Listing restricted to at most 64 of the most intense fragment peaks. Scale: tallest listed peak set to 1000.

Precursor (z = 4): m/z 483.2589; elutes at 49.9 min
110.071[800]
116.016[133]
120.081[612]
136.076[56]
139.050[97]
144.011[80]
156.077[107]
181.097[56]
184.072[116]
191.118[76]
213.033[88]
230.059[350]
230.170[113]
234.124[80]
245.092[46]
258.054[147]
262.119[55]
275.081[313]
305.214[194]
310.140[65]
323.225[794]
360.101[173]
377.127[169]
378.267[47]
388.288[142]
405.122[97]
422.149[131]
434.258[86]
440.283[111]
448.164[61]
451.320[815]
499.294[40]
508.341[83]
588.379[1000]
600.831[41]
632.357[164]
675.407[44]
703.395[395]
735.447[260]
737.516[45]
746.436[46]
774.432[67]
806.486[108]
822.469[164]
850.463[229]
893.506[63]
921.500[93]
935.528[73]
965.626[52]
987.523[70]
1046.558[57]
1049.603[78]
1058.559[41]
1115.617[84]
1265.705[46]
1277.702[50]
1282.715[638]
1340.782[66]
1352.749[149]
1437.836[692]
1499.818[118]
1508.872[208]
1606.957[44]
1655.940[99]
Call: (tmtpro)-C(cam)NFAPTEAFHK(tmtpro) [secure]
Calculated monoisotopic mass: 1929.0064 Da
Precursor mass error: +0.0 ppm
Matched intensity: 34%
Bond coverage: 5 of 10
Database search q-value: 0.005
Taxon: Rattus norvegicus
Identified fragments: {"y1": 451.320, "y2": 588.379, "y3": 735.447, "y4": 806.486, "y5": 935.528, "y7-18": 1115.617, "imm. H": 110.071, "imm. F": 120.081, "cleaved tag": 305.214}

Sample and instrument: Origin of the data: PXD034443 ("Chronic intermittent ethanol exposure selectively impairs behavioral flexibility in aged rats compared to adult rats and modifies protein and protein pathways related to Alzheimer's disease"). Source organism: Rattus norvegicus. Conditions of this sample: material: hippocampus; time: young adult (8 weeks old at start); tmt mix: ethanol gavage and water gavage rats; fraction: 7. For digestion, trypsin was used. The peptides were measured on Q Exactive HF.